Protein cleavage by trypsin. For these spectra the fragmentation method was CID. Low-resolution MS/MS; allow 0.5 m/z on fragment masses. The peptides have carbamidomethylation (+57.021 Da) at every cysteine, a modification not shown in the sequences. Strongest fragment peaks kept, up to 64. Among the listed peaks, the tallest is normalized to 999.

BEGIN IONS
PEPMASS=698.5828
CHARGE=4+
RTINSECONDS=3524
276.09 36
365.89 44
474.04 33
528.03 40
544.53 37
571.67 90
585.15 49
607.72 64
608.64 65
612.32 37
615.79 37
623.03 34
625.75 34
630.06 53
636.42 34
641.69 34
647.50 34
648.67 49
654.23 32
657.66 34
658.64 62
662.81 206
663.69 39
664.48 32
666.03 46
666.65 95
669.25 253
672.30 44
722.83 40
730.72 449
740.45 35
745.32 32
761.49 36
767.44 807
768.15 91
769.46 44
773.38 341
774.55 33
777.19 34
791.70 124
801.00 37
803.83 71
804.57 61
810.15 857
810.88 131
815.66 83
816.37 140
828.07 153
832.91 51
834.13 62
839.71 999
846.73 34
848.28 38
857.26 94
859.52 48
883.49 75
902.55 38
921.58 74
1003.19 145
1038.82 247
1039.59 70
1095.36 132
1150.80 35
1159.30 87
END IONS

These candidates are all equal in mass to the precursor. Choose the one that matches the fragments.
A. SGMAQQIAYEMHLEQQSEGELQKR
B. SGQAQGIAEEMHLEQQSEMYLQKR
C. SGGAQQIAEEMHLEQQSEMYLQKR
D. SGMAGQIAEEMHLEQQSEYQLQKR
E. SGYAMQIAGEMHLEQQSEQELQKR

A; SGMAQQIAYEMHLEQQSEGELQKR. Totals of matched b and y ions: 23 for A, 8 for B, 7 for C, 9 for D and 7 for E.

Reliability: secure
Annotation:
ion	m/z
y21+++	839.71
b13++ or y18+++	730.72
y19+++	773.38
y16+++	669.25
y17++	1038.82
y16++	1003.19
y18++	1095.36
y13++	791.70
y11++	666.65
y14++	857.26
y14+++	571.67
y19++	1159.30
y15++	921.58
b8-H2O	769.46
y4	544.53
b3	276.09